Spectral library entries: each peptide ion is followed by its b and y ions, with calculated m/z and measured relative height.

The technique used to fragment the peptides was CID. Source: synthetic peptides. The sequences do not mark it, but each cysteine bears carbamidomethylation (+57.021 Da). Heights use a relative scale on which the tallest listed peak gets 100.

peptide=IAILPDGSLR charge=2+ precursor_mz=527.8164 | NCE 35
	[185.13,8] b2
	[298.21,30] b3
	[322.67,8] y6^2+
	[379.21,3] y7^2+
	[411.30,30] b4
	[432.26,2] y4
	[435.76,9] y8^2+
	[547.28,1] y5
	[644.34,100] y6
	[757.42,22] y7
	[870.50,19] y8
	[941.54,2] y9

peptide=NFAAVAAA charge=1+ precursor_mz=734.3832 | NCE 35
	[262.12,2] b2
	[333.16,6] b3
	[402.23,2] y5
	[404.19,20] b4
	[473.27,6] y6
	[503.26,47] b5
	[574.30,63] b6
	[645.34,100] b7

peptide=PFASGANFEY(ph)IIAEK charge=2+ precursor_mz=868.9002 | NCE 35
	[245.13,6] b2
	[276.16,5] y2
	[316.17,16] b3
	[347.19,21] y3
	[403.20,16] b4
	[460.28,34] y4
	[473.22,7] y7^2+
	[531.26,30] b6
	[546.75,6] y8^2+
	[573.36,33] y5
	[603.78,11] y9^2+
	[639.29,17] y10^2+
	[645.30,33] b7
	[711.32,14] y12^2+
	[746.84,51] y13^2+
	[792.37,17] b8
	[816.39,73] y6
	[820.37,93] y14^2+
	[921.41,18] b9
	[945.43,50] y7
	[1092.50,75] y8
	[1164.44,28] b10
	[1206.54,100] y9
	[1277.58,86] y10
	[1334.60,74] y11
	[1390.61,34] b12
	[1421.63,91] y12
	[1461.65,29] b13
	[1492.67,46] y13
	[1590.69,21] b14
	[1639.74,1] y14

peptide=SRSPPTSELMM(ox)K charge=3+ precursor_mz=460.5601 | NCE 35
	[294.15,11] y2
	[313.67,33] b6^2+
	[331.17,22] b3
	[334.16,22] y5^2+
	[357.18,11] b7^2+
	[377.68,44] y6^2+
	[421.70,44] b8^2+
	[425.19,100] y3
	[478.25,78] b9^2+
	[538.27,78] y4
	[543.77,11] b10^2+
	[617.28,33] b11^2+
	[626.33,22] b6
	[667.32,33] y5
	[754.35,22] y6

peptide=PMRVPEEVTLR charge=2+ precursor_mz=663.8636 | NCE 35
	[229.10,4] b2
	[288.20,4] y2
	[309.18,3] y5^2+
	[355.69,1] b6^2+
	[385.20,28] b3
	[389.25,4] y3
	[420.21,7] b7^2+
	[469.74,8] b8^2+
	[471.77,4] y8^2+
	[484.27,14] b4
	[488.32,48] y4
	[520.27,6] b9^2+
	[549.82,19] y9^2+
	[576.81,3] b10^2+
	[581.32,3] b5
	[615.34,12] y10^2+
	[617.36,40] y5
	[710.37,36] b6
	[746.40,3] y6
	[839.41,51] b7
	[843.46,100] y7
	[938.48,18] b8
	[942.53,57] y8
	[1039.52,11] b9
	[1098.63,1] y9
	[1152.61,28] b10

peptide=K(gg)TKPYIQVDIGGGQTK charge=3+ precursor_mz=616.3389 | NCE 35
	[248.16,2] y2
	[285.17,6] b4^2+
	[330.69,2] y7^2+
	[344.19,5] b2
	[423.25,9] b6^2+
	[433.24,3] y4
	[437.74,5] y9^2+
	[472.29,5] b3
	[487.28,55] b7^2+
	[490.26,22] y5
	[501.76,7] y10^2+
	[536.81,72] b8^2+
	[547.28,100] y6
	[558.31,2] y11^2+
	[594.32,65] b9^2+
	[650.87,81] b10^2+
	[660.37,30] y7
	[679.38,27] b11^2+
	[688.36,3] y13^2+
	[707.89,6] b12^2+
	[732.40,5] b5
	[736.40,2] b13^2+
	[752.41,4] y14^2+
	[775.39,68] y8
	[800.43,7] b14^2+
	[802.94,1] y15^2+
	[845.49,18] b6
	[850.95,6] b15^2+
	[874.46,38] y9
	[973.55,9] b7
	[1002.52,5] y10
	[1072.61,2] b8
	[1187.64,2] b9

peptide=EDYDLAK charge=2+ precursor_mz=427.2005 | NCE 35
	[147.11,44] y1
	[218.15,100] y2
	[223.63,6] y4^2+
	[245.08,3] b2
	[305.17,12] y5^2+
	[331.23,61] y3
	[362.68,11] y6^2+
	[408.14,12] b3
	[446.26,51] y4
	[523.17,5] b4
	[609.32,22] y5
	[636.25,3] b5
	[707.29,8] b6
	[724.35,4] y6

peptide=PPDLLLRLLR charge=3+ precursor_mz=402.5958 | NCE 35
	[175.12,5] y1
	[201.15,1] y3^2+
	[288.20,3] y2
	[310.14,2] b3
	[392.28,2] y6^2+
	[448.82,13] y7^2+
	[506.34,8] y8^2+
	[516.33,1] b9^2+
	[536.31,1] b5
	[554.86,100] y9^2+

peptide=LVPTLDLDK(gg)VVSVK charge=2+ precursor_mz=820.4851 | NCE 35
	[333.21,3] y3
	[432.28,1] y4
	[531.35,1] y5
	[714.41,100] y12^2+
	[763.94,3] y13^2+
	[773.49,2] y6
	[888.51,2] y7
	[1001.60,2] y8
	[1116.63,3] y9
	[1229.71,1] y10
	[1307.76,3] b11
	[1427.81,2] y12

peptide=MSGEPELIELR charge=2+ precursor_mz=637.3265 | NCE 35
	[219.08,5] b2
	[276.10,2] b3
	[288.20,4] y2
	[386.73,3] y6^2+
	[405.14,28] b4
	[417.25,11] y3
	[435.26,8] y7^2+
	[502.20,1] b5
	[528.29,1] y9^2+
	[530.33,7] y4
	[571.81,3] y10^2+
	[631.24,3] b6
	[643.41,3] y5
	[744.32,4] b7
	[772.46,2] y6
	[857.41,7] b8
	[869.51,100] y7
	[986.45,3] b9
	[998.55,2] y8
	[1055.57,11] y9
	[1099.53,2] b10
	[1142.61,5] y10

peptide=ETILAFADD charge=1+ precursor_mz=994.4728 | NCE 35
	[320.11,2] y3
	[344.18,2] b3
	[457.27,5] b4
	[467.18,10] y4
	[528.30,54] b5
	[538.21,25] y5
	[651.30,35] y6
	[675.37,65] b6
	[746.41,70] b7
	[764.38,14] y7
	[861.44,100] b8

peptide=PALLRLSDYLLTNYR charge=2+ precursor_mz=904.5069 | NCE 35
	[282.18,2] b3
	[338.18,3] y2
	[395.27,1] b4
	[452.23,2] y3
	[515.29,2] b9^2+
	[529.27,2] y8^2+
	[551.37,7] b5
	[553.27,8] y4
	[571.83,2] b10^2+
	[572.79,2] y9^2+
	[628.37,2] b11^2+
	[629.33,1] y10^2+
	[664.45,5] b6
	[666.36,6] y5
	[678.90,3] b12^2+
	[707.38,3] y11^2+
	[735.92,2] b13^2+
	[751.48,2] b7
	[763.92,3] y12^2+
	[779.44,5] y6
	[817.45,2] b14^2+
	[820.46,7] y13^2+
	[855.98,8] y14^2+
	[866.51,100] b8
	[942.50,87] y7
	[1029.57,5] b9
	[1057.53,7] y8
	[1142.66,6] b10
	[1144.56,9] y9
	[1255.74,5] b11
	[1257.65,10] y10
	[1356.79,1] b12